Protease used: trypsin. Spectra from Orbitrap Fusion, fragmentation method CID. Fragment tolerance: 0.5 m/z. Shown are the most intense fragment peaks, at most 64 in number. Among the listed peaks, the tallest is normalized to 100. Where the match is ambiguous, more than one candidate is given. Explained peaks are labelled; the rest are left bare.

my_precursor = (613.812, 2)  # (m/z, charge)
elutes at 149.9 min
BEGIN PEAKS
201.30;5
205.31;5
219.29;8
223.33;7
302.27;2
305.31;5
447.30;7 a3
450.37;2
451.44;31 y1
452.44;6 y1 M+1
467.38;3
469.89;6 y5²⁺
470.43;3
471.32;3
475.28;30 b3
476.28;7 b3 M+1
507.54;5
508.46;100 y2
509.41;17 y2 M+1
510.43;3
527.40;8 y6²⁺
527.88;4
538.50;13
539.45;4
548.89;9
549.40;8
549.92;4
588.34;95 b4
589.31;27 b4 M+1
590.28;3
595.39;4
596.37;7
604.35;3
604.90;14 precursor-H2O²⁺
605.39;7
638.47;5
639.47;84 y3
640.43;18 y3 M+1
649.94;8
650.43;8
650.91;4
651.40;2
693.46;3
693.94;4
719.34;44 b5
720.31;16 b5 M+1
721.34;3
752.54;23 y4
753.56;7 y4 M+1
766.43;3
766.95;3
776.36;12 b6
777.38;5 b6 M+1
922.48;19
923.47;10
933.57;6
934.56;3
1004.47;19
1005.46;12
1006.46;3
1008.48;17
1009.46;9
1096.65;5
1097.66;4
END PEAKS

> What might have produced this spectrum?
#1 [Acetyl]-MDWLMGK[iTRAQ8plex] 99%

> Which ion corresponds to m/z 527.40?
m/z 527.40 corresponds to y6²⁺, i.e. the last 6 residues (DWLMGK), charge 2+.

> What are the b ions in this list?
b3, b4, b5 and b6.

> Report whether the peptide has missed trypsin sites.
None were missed.